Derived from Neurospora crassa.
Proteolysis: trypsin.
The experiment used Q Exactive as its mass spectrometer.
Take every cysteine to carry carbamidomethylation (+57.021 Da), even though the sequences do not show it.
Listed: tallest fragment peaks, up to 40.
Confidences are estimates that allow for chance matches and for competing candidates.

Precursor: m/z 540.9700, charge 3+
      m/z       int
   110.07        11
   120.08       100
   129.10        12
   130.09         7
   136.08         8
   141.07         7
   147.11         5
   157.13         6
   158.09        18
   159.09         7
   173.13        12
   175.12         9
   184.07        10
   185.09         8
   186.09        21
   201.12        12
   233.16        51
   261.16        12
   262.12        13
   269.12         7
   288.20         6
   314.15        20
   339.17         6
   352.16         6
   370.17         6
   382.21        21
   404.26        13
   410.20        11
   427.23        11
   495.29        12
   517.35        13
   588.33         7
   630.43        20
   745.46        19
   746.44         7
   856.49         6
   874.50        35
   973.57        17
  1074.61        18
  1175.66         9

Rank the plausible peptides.
1. LFNATTVEDLITRK | high, 99%

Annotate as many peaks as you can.
mz,ion
120.08,imm. F
129.10,y(1)-H2O
130.09,y(1)-NH3
147.11,y(1)
158.09,int. NA-CO
173.13,int. TV-CO
186.09,int. NA
201.12,int. TV
233.16,a(2)
261.16,b(2)
262.12,int. FN
404.26,y(3)
517.35,y(4)
588.33,y(10)++
630.43,y(5)
745.46,y(6)
856.49,y(7)-H2O
874.50,y(7)
973.57,y(8)
1074.61,y(9)
1175.66,y(10)